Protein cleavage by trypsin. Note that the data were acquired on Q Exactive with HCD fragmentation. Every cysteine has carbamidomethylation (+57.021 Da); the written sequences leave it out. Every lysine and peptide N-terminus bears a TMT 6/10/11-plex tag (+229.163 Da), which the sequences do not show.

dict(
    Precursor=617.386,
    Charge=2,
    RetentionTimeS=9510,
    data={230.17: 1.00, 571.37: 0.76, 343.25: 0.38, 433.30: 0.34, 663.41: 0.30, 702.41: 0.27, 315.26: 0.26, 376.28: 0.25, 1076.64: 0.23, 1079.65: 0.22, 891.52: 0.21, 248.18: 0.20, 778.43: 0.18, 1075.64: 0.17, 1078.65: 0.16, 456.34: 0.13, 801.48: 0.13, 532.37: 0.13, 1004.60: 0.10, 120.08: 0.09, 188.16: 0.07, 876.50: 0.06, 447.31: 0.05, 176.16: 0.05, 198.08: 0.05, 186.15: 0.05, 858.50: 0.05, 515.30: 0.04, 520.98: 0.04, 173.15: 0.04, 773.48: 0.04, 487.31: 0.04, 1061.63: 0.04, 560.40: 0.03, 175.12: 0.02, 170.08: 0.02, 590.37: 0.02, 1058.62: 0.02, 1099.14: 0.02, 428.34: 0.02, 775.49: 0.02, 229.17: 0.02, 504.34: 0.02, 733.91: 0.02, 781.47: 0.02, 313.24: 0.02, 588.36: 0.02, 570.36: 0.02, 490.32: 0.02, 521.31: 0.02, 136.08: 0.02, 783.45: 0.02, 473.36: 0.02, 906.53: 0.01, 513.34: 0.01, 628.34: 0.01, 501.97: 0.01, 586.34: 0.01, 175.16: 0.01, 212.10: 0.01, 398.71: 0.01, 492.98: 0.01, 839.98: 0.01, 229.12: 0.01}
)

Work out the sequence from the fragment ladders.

Precursor record: m/z 617.386 | charge 2+ | neutral mass 1232.757 Da.

y ladder as read from the C-terminus, with water plus a proton (19.018) as the base:
y1 376.28: +357.26 = K(+229.16)
y2 433.30: +57.02 = G
y3 532.37: +99.07 = V
y4 663.41: +131.04 = M
y5 778.43: +115.02 = D
y6 891.52: +113.09 = L/I
Step from the final y ion to the whole peptide (MH+): 342.24 = L/I with the terminal +229.16

b-ion ladder, read starting at the N-terminus, from a single proton (1.007):
b1 343.25: +342.24 = L/I with the terminal +229.16
b2 456.34: +113.09 = L/I
b3 571.37: +115.03 = D
b4 702.41: +131.04 = M
b5 801.48: +99.07 = V
b6 858.50: +57.02 = G
Delta mass, final b ion to full peptide (MH+ minus water): 357.25 = K(+229.16)

The spectrum matches LLDMVGK, whose calculated mass is 1232.757 Da. The masses do not tell L from I, so that choice is not read from the ladders.

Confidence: 99%
Fragment assignments: LD internal at 229.12, tag ion at 230.17, a1 at 315.26, b1 at 343.25, y1 at 376.28, a2 at 428.34, y2 at 433.30, b2 at 456.34, y3 at 532.37, b3 at 571.37, y4 at 663.41, b4 at 702.41, a5 at 773.48, y5 at 778.43, b5 at 801.48, b6 at 858.50, y6 at 891.52